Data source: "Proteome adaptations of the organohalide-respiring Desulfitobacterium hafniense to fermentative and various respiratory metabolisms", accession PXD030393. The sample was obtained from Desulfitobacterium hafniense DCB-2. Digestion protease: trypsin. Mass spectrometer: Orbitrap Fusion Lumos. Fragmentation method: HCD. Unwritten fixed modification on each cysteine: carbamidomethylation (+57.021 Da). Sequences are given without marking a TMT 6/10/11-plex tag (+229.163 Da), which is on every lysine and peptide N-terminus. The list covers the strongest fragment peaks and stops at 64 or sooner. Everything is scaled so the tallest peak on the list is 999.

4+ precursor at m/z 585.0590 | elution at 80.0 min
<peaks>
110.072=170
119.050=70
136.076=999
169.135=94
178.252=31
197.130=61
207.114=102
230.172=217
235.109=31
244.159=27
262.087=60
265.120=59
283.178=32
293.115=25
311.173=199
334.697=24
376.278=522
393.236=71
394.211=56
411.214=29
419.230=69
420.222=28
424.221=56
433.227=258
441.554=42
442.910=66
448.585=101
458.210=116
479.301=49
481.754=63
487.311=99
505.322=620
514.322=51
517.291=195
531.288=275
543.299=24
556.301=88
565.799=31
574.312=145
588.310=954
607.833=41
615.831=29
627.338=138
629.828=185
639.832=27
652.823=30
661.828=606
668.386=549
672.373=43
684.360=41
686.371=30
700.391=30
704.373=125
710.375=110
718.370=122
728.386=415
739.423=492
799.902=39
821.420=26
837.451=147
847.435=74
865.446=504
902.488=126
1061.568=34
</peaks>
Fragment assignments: 376.278: y1 +K, 505.322: y2 +E, 668.386: y3 +Y, 334.697: y3^2, 739.423: y4 +A, 902.488: y5 +Y, 393.236: b1 +Y, 556.301: b2 +Y, 627.338: b3 +A, 728.386: b4 +T, 865.446: b5 +H, 433.227: b5^2, 481.754: b6^2 +P, 1061.568: b7 +V, 531.288: b7^2, 588.310: b8^2 +N, 661.828: b9^2 +M(+15.99), 718.370: b10^2 +I, 799.902: b11^2 +Y, 487.311: y2-H2O, 244.159: y2-H2O^2, 629.828: y8-H2O^2, 710.375: b4-H2O, 847.435: b5-H2O, 424.221: b5-H2O^2, 652.823: b9-H2O^2, 700.391: a4, 837.451: a5, 169.135: int(PV-CO), 197.130: int(PV), 207.114: int(YA-CO), 235.109: int(YA), 262.087: int(NM(+15.99)), 265.120: int(YE-CO), 293.115: int(YE), 311.173: int(PVN), 458.210: int(PVNM(+15.99)), 110.072: imm(H), 136.076: imm(Y), 230.172: cleaved tag
Best hit: YYATHPVNM(+15.99)IYAYEK
Confidence in the match: 0.99
Runners-up: none
Calculated monoisotopic mass: 2336.1917 Da
Precursor error: +6.5 ppm
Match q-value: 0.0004
Source protein: Alanine--glyoxylate transaminase (Dhaf_4850, B8G0A9)
Location: 243-257
Organism: Desulfitobacterium hafniense